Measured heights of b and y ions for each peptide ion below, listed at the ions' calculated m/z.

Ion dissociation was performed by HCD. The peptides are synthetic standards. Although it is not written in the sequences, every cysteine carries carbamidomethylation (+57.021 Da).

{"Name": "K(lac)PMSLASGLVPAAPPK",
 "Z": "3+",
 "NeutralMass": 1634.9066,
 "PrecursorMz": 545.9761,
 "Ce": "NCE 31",
 "data": [[147.113,0.229,"y1"],[171.113,0.158,"y3^2+"],[242.150,0.037,"y5^2+"],[244.166,0.268,"y2"],[290.676,0.593,"y6^2+"],[298.176,0.102,"b2"],[315.170,0.031,"b5^2+"],[340.211,0.054,"y7^2+"],[341.218,0.687,"y3"],[412.255,0.068,"y4"],[429.217,0.130,"b3"],[479.257,0.006,"b9^2+"],[483.293,0.099,"y5"],[516.249,0.096,"b4"],[528.792,0.013,"b10^2+"],[580.345,1.000,"y6"],[629.333,0.073,"b5"],[648.355,0.004,"b13^2+"],[679.414,0.218,"y7"],[696.881,0.023,"b14^2+"],[700.370,0.052,"b6"],[745.408,0.091,"b15^2+"],[787.402,0.010,"b7"],[792.498,0.035,"y8"],[844.423,0.146,"b8"],[936.551,0.024,"y10"],[957.507,0.142,"b9"],[1056.576,0.067,"b10"]]}

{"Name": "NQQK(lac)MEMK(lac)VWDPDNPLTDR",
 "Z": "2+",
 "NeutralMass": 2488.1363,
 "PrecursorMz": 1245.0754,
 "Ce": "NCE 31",
 "data": [[175.119,0.289,"y1"],[243.109,0.224,"b2"],[290.146,0.101,"y2"],[371.167,0.285,"b3"],[391.194,0.109,"y3"],[504.278,0.023,"y4"],[571.283,0.410,"b4"],[601.330,0.377,"y5"],[631.299,0.009,"b9^2+"],[702.324,0.124,"b5"],[715.373,0.307,"y6"],[829.896,0.005,"y13^2+"],[830.379,0.035,"b12^2+"],[830.400,0.035,"y7"],[831.367,0.126,"b6"],[927.453,1.000,"y8"],[962.407,0.067,"b7"],[1042.480,0.399,"y9"],[1100.506,0.023,"b17^2+"],[1162.523,0.054,"b8"],[1228.559,0.669,"y10"],[1261.592,0.063,"b9"],[1327.628,0.191,"y11"],[1447.671,0.005,"b10"],[1527.744,0.096,"y12"],[1562.698,0.005,"b11"],[1658.784,0.032,"y13"],[1659.750,0.042,"b12"],[1787.827,0.051,"y14"],[1918.867,0.021,"y15"]]}

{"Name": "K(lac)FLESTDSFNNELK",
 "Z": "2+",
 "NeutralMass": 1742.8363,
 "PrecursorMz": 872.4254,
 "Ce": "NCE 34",
 "data": [[147.113,0.722,"y1"],[260.197,0.128,"y2"],[348.192,1.000,"b2"],[461.276,0.674,"b3"],[503.282,0.215,"y4"],[590.318,0.483,"b4"],[617.325,0.236,"y5"],[764.394,0.179,"y6"],[851.426,0.383,"y7"],[966.453,0.155,"y8"],[1067.500,0.231,"y9"],[1154.532,0.574,"y10"],[1283.575,0.236,"y11"],[1396.659,0.433,"y12"]]}

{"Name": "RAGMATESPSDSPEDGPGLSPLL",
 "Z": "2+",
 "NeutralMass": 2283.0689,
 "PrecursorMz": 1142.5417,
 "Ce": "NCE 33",
 "data": [[245.186,0.231,"y2"],[342.239,1.000,"y3"],[429.271,0.346,"y4"],[696.429,0.294,"y7"],[717.335,0.420,"b7"],[804.367,0.704,"b8"],[1103.479,0.900,"b11"],[1190.511,0.546,"b12"],[1531.633,0.534,"b15"],[1855.813,0.287,"b19"]]}

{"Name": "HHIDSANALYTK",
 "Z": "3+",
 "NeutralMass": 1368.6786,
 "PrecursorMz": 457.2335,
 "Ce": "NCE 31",
 "data": [[138.066,0.046,"b2^2+"],[147.113,0.880,"y1"],[206.116,0.024,"y3^2+"],[248.160,0.931,"y2"],[252.122,0.938,"b4^2+"],[262.658,0.123,"y4^2+"],[275.125,0.747,"b2"],[295.638,0.664,"b5^2+"],[298.176,0.048,"y5^2+"],[331.156,0.104,"b6^2+"],[355.198,0.069,"y6^2+"],[388.178,0.386,"b7^2+"],[388.209,0.164,"b3"],[411.224,1.000,"y3"],[423.696,0.260,"b8^2+"],[480.238,0.358,"b9^2+"],[503.236,0.360,"b4"],[524.308,0.597,"y4"],[590.268,0.558,"b5"],[595.345,0.541,"y5"],[661.305,0.254,"b6"],[709.388,0.701,"y6"],[775.348,0.110,"b7"],[846.385,0.090,"b8"],[867.457,0.052,"y8"],[982.484,0.030,"y9"]]}

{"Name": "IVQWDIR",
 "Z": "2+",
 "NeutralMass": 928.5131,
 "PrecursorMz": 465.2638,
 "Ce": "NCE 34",
 "data": [[175.119,0.353,"y1"],[213.160,0.133,"b2"],[288.203,1.000,"y2"],[295.158,0.015,"y4^2+"],[341.218,0.036,"b3"],[403.230,0.154,"y3"],[589.309,0.202,"y4"],[717.368,0.649,"y5"],[816.436,0.206,"y6"]]}

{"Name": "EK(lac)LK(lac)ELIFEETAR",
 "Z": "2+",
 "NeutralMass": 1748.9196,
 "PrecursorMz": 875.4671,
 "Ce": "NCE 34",
 "data": [[175.119,0.267,"y1"],[246.156,0.057,"y2"],[330.166,0.740,"b2"],[347.204,0.176,"y3"],[443.250,0.526,"b3"],[476.246,0.261,"y4"],[554.288,0.024,"y9^2+"],[605.289,0.214,"y5"],[643.366,0.052,"b4"],[752.357,0.837,"y6"],[772.409,0.055,"b5"],[865.441,0.643,"y7"],[885.493,0.030,"b6"],[978.525,0.704,"y8"],[1107.568,1.000,"y9"],[1307.684,0.757,"y10"],[1403.730,0.027,"b10"],[1420.768,0.606,"y11"]]}